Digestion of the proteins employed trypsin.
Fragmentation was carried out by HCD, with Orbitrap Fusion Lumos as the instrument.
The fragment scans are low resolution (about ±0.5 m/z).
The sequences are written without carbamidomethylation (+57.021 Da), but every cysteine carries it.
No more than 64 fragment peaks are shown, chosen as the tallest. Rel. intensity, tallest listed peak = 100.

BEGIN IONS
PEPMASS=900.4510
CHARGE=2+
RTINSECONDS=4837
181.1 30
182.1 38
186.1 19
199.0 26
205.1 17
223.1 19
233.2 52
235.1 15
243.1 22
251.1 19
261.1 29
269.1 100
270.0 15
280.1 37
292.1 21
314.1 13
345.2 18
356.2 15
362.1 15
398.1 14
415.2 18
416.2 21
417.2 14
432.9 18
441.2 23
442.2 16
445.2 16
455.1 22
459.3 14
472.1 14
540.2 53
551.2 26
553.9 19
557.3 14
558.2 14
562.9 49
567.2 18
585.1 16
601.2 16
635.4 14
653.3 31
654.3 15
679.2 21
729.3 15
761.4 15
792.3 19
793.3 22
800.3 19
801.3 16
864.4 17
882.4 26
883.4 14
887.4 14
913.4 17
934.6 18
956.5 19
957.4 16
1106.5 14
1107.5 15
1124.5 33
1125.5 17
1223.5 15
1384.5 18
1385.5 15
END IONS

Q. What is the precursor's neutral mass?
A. 1798.887 Da; that is (m/z − 1.00728) times 2.

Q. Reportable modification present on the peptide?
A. No reportable modification.

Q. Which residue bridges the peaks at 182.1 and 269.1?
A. Peak-to-peak difference 87.0; matches serine (S), residue mass 87.0.

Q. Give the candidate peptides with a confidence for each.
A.
  FLPTVGGQLGTAGQGFSY: 99%

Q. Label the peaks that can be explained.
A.
182.1  y1
269.1  y2
416.2  y3
601.2  y5
729.3  y7
887.4  y9
261.1  b2
459.3  b4
558.2  b5
800.3  b8
913.4  b9
251.1  y2-H2O
398.1  y3-H2O
455.1  y4-H2O
243.1  b2-H2O
441.2  b4-H2O
540.2  b5-H2O
233.2  a2

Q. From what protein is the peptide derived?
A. Myozenin-1 (MYOZ1, Q9NP98), residues 90 to 107.

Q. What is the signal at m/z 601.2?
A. For m/z 601.2, the assignment is y5: the last 5 residues (QGFSY), charge 1+.

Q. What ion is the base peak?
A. You are looking at y2 at m/z 269.1, which corresponds to the last 2 residues (SY), charge 1+.

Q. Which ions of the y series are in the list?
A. y1, y2, y3, y5, y7 and y9.